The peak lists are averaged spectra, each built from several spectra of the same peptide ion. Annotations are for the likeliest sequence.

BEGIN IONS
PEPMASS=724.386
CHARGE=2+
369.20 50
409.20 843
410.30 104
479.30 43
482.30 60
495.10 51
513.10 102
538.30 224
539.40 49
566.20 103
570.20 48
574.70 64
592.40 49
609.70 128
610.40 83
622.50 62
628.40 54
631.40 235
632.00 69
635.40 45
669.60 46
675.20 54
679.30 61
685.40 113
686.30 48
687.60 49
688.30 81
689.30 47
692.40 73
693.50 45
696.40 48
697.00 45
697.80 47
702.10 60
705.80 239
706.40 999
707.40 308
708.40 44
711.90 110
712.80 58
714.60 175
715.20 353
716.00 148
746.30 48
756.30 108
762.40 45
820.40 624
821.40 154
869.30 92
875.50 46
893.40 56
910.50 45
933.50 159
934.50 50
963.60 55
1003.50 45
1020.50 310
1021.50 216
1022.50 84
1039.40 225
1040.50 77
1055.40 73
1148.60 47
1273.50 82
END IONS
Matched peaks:
409.20  y3
538.30  y4
539.40  y4 M+1
610.40  b6-H2O
628.40  b6
631.40  y11^2
688.30  y6-H2O
706.40  y6
707.40  y6 M+1
715.20  precursor-H2O^2
820.40  y7
821.40  y7 M+1
893.40  b9-NH3
910.50  b9
933.50  y8
934.50  y8 M+1
1003.50  y9-NH3
1020.50  y9
1039.40  b10
1040.50  b10 M+1
1148.60  y10
Top candidate: SVLQSINPAEPHR, very high, 99%
Mods: none
Intensity explained: 60%

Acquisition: Derived from Rattus norvegicus. The peptide ions were fragmented by CID. Fragments were measured at unit resolution, so match them within 0.5 m/z.